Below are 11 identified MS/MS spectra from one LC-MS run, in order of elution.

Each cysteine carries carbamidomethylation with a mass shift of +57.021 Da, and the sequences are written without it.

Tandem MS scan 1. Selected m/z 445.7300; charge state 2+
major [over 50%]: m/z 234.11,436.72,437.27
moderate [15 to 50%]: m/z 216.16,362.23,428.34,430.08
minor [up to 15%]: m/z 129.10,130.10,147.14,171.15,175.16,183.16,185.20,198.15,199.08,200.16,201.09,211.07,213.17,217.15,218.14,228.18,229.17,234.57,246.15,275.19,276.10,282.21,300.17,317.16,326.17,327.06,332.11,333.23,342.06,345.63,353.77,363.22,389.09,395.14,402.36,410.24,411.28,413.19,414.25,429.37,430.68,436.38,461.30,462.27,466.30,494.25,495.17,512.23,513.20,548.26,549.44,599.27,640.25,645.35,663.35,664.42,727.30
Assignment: QVDSVSGAK (99%)
PTMs: none; Precursor error: -5.7 ppm; Intensity explained: 40%
Marked peaks: y1-H2O+ at 129.10, y1+ at 147.14, b2-NH3+ at 211.07, y2+ at 218.14, b2+ at 228.18, y3+ at 275.19, b3-NH3+ at 326.17, y4+ at 362.23, y4+ iso1 at 363.22, b4-NH3+ at 413.19, b4+ at 430.08, prec-H2O++ at 436.72, y5+ at 461.30, y5+ iso1 at 462.27, b5-NH3+ at 512.23, b5-NH3+ iso1 at 513.20, y6+ at 548.26, y6+ iso1 at 549.44, b6-NH3+ at 599.27, y7+ at 663.35, y7+ iso1 at 664.42, b8-NH3+ at 727.30

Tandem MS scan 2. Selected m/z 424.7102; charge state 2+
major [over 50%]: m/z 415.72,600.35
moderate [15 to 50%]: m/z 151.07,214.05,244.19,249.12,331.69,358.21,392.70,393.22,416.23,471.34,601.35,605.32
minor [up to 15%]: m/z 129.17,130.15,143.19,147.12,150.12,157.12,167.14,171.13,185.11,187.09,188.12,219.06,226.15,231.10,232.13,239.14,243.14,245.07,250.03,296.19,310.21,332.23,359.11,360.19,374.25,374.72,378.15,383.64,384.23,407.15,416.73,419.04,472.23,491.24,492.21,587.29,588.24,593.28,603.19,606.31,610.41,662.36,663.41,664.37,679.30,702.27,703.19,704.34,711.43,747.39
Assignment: TM(+15.99)EINPK (99%)
PTMs: oxidation on M2; Precursor error: -6.0 ppm; Intensity explained: 57%
Marked peaks: y1-H2O+ at 129.17, y1+ at 147.12, y2-H2O+ at 226.15, b2-H2O+ at 231.10, y2+ at 244.19, b2+ at 249.12, y3+ at 358.21, y3+ iso1 at 359.11, b3-H2O+ at 360.19, b3+ at 378.15, prec-H2O++ at 415.72, y4+ at 471.34, y4+ iso1 at 472.23, b4+ at 491.24, b5-H2O+ at 587.29, b5-NH3+ at 588.24, y5+ at 600.35, y5+ iso1 at 601.35, b5+ at 605.32, b5+ iso1 at 606.31, b6+ at 702.27, y6+ at 747.39

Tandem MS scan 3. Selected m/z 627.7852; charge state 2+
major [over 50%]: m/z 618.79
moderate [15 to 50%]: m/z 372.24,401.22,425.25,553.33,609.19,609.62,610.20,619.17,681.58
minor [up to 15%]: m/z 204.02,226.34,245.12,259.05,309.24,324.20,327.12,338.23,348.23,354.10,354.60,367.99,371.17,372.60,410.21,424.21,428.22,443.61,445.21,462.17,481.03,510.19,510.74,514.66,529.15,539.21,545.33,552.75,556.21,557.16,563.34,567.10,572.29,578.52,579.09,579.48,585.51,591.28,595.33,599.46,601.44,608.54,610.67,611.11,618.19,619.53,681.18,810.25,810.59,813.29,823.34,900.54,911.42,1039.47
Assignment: QSQTEQQSYR (99%)
PTMs: none; Precursor error: -6.2 ppm; Intensity explained: 37%
Marked peaks: b3-NH3+ at 327.12, y2+ at 338.23, y3+ at 425.25, b4-NH3+ at 428.22, b4+ at 445.21, y4+ at 553.33, b5-H2O+ at 556.21, b5-NH3+ at 557.16, prec-H2O++ at 618.79, y5+ at 681.18, b7-NH3+ at 813.29, y7+ at 911.42, y8+ at 1039.47

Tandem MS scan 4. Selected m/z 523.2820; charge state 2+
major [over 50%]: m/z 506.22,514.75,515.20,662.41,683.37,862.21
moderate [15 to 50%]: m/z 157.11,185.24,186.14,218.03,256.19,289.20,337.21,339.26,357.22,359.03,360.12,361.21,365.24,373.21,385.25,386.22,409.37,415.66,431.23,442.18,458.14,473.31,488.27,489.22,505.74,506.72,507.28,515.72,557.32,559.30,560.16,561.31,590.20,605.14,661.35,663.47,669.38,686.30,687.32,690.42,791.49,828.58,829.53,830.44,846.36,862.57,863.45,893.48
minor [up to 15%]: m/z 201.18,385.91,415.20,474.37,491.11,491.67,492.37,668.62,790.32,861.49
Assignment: IAAETSIANR (99%)
PTMs: none; Precursor error: -6.6 ppm; Intensity explained: 21%
Marked peaks: a2+ or y1-H2O+ at 157.11, b2+ at 185.24, b3+ at 256.19, y2+ at 289.20, a4+ at 357.22, y3+ at 360.12, b4+ at 385.25, y8++ at 431.23, y4+ at 473.31, y5+ at 560.16, y6+ at 661.35, b7+ at 686.30, y7+ at 790.32, y8+ at 861.49

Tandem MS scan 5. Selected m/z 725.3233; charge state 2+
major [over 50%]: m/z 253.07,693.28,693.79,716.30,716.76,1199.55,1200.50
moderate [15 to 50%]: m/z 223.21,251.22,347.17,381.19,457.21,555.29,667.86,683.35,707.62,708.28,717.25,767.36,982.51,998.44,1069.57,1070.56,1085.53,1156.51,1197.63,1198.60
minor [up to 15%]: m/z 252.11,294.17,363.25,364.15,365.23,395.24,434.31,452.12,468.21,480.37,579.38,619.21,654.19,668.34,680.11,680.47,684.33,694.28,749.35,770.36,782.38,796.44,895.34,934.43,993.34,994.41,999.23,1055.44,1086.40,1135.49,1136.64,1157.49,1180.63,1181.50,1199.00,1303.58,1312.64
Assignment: DHQSGEQICTFK (99%)
PTMs: only the fixed ones; Precursor error: -2.3 ppm; Intensity explained: 36%
Marked peaks: b2+ at 253.07, y2+ at 294.17, b3-H2O+ at 363.25, b3-NH3+ at 364.15, b3+ at 381.19, y3+ at 395.24, b4+ at 468.21, y4+ at 555.29, b6+ at 654.19, y11++ at 667.86, y5+ at 668.34, prec-H2O++ at 716.76, b7+ at 782.38, y6+ at 796.44, b8+ at 895.34, y8+ at 982.51, b9+ at 1055.44, y9+ at 1069.57, y9+ iso1 at 1070.56, b10+ at 1156.51, b10+ iso1 at 1157.49, y10+ at 1197.63, y10+ iso1 at 1198.60, b11+ at 1303.58

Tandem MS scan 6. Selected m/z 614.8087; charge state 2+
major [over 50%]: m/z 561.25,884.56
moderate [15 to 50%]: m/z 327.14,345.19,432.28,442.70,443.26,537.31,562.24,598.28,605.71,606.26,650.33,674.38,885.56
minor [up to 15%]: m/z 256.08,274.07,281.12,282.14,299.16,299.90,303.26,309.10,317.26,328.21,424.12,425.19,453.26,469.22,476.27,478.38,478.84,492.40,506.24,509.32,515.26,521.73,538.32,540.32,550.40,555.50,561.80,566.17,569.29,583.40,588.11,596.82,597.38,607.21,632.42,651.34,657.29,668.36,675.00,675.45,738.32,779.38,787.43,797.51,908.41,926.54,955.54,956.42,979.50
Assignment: EGSAPLIEEQR (99%)
PTMs: none; Precursor error: -5.4 ppm; Intensity explained: 72%
Marked peaks: b3-H2O+ at 256.08, b3+ at 274.07, y2+ at 303.26, a4+ at 317.26, b4-H2O+ at 327.14, b4+ at 345.19, y3+ at 432.28, y7++ at 442.70, y8++ at 478.38, b6-H2O+ at 537.31, b6-H2O+ iso1 at 538.32, y10++ at 550.40, y4+ at 561.25, prec-H2O++ at 605.71, b7-H2O+ at 650.33, b7-H2O+ iso1 at 651.34, y5-NH3+ at 657.29, b7+ at 668.36, y5+ at 674.38, b8-H2O+ at 779.38, y6+ at 787.43, b8+ at 797.51, y7+ at 884.56, y7+ iso1 at 885.56, b9-H2O+ at 908.41, b9+ at 926.54, y8+ at 955.54, y8+ iso1 at 956.42

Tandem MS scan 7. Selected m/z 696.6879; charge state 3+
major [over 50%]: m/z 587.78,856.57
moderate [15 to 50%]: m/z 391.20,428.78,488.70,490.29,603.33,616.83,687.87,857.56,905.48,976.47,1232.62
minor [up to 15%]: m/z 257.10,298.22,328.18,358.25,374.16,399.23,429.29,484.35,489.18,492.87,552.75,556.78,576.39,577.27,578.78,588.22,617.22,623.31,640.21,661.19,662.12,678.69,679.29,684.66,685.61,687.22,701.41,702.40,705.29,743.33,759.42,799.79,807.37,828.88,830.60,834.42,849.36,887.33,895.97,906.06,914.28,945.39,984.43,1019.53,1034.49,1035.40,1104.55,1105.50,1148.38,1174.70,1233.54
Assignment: VVVYDEEAAQQPGVLVSER (99%)
PTMs: none; Precursor error: -5.6 ppm; Intensity explained: 59%
Marked peaks: b3+ at 298.22, y3-NH3+ at 374.16, y3+ at 391.20, y8++ at 428.78, b9++ at 488.70, y4+ at 490.29, y9++ at 492.87, b10++ at 552.75, y10++ at 556.78, b5+ at 576.39, y5+ at 603.33, b11++ at 616.83, y6+ at 702.40, b6+ at 705.29, b14++ at 743.33, y7+ at 759.42, b7+ at 834.42, y8+ at 856.57, y8+ iso1 at 857.56, y16++ at 895.97, b8+ at 905.48, y17++ at 945.39, b9+ at 976.47, y9+ at 984.43, b10+ at 1104.55, b10+ iso1 at 1105.50, b11+ at 1232.62, b11+ iso1 at 1233.54

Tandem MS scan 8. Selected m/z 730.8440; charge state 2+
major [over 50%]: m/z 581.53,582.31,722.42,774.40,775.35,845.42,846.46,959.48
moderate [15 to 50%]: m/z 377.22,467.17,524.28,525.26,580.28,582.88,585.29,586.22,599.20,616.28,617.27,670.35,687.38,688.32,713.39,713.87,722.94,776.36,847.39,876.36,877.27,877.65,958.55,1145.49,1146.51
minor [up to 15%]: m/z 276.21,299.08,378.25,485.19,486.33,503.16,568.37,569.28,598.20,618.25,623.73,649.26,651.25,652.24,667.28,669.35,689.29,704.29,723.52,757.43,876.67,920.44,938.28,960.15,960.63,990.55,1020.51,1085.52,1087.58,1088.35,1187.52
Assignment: AGSTGELASYFTEK (99%)
PTMs: none; Precursor error: -6.6 ppm; Intensity explained: 25%
Marked peaks: y2+ at 276.21, b4-H2O+ at 299.08, y3+ at 377.22, y3+ iso1 at 378.25, b6-H2O+ at 485.19, b6+ at 503.16, y4+ at 524.28, b7+ at 616.28, y11++ at 623.73, b8-H2O+ or y5-H2O+ at 669.35, y5-NH3+ at 670.35, y5+ or b8+ at 687.38, y6+ or b9+ at 774.40, y7+ at 845.42, y8+ at 958.55, y9+ at 1087.58

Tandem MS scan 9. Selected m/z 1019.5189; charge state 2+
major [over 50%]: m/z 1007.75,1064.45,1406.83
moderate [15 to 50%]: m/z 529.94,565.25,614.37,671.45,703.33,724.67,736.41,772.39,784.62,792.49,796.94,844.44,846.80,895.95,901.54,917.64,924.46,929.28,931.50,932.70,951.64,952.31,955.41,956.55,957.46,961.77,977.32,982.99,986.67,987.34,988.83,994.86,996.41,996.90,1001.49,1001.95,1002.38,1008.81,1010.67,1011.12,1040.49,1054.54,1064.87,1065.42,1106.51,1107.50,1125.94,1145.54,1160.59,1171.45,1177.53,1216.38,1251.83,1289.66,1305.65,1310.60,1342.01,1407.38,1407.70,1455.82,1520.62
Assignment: TAMGTGLGTAIGGGGLSAYGAVR (90%)
PTMs: none; Precursor error: -4.0 ppm; Intensity explained: 31%
Marked peaks: y5+ at 565.25, b7-H2O+ at 614.37, b8-H2O+ at 671.45, b9-H2O+ at 772.39, b11-H2O+ at 956.55, b11-H2O+ iso1 at 957.46, y11+ at 1007.75, y11+ iso1 at 1008.81, prec-H2O++ at 1010.67, y12+ at 1064.45, b14+ at 1145.54, y13-NH3+ at 1160.59, y13+ at 1177.53, y16+ at 1406.83, b18-H2O+ at 1455.82

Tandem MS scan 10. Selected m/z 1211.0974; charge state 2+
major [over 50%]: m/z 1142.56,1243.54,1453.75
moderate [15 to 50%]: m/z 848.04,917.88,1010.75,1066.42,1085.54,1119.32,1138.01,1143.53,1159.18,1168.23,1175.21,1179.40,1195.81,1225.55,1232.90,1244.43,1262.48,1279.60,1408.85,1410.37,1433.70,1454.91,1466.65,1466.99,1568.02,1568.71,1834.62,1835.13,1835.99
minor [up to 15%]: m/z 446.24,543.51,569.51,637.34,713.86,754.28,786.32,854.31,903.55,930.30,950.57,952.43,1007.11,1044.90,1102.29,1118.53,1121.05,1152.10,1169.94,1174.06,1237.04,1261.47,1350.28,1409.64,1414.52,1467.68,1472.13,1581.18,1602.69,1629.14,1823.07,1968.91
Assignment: AGGGVGTSPGINPITPYSSAALDYR (90%)
PTMs: none; Precursor error: -7.0 ppm; Intensity explained: 36%
Marked peaks: y5+ at 637.34, b11+ at 854.31, b12-H2O+ at 950.57, y22++ at 1118.53, y10+ at 1142.56, y10+ iso1 at 1143.53, y11-H2O+ at 1225.55, y11+ at 1243.54, y11+ iso1 at 1244.43, b15+ at 1279.60, y13+ at 1453.75, y13+ iso1 at 1454.91, y14+ at 1568.02, y17+ at 1835.13, b22+ at 1968.91

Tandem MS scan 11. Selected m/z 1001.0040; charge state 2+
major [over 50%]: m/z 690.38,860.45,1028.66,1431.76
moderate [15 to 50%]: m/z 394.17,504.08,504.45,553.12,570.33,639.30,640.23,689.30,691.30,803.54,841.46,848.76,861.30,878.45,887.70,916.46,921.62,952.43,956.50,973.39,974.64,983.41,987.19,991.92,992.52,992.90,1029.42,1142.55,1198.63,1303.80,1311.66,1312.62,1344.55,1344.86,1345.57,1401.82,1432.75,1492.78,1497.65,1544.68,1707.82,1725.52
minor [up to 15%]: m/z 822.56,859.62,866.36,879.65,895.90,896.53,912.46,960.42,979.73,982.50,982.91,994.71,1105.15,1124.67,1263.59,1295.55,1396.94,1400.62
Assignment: INTQLSSDNPAGLWEVTR (99%)
PTMs: none; Precursor error: -1.4 ppm; Intensity explained: 58%
Marked peaks: y4+ at 504.45, b5-NH3+ at 553.12, b5+ at 570.33, b6-H2O+ at 639.30, y5+ at 690.38, y5+ iso1 at 691.30, y6+ at 803.54, b8-H2O+ at 841.46, b8+ at 859.62, y7+ at 860.45, y7+ iso1 at 861.30, y16++ at 887.70, b9-NH3+ at 956.50, b9+ at 973.39, prec-H2O++ at 991.92, y9+ at 1028.66, y10-H2O+ or b11-NH3+ at 1124.67, y10+ at 1142.55, b12+ at 1198.63, b13+ at 1311.66, b13+ iso1 at 1312.62, y12+ at 1344.86, y13+ at 1431.76, y13+ iso1 at 1432.75, b14+ at 1497.65, y14+ at 1544.68, b16-H2O+ at 1707.82

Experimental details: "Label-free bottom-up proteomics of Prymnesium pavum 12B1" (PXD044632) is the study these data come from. The sample comes from Prymnesium parvum. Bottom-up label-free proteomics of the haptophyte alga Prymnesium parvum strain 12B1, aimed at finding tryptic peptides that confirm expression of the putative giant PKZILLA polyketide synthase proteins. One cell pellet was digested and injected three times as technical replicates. Peptides were generated by digestion with trypsin. Acquisition: CID on Orbitrap Fusion. Low-resolution MS/MS; allow 0.5 m/z on fragment masses.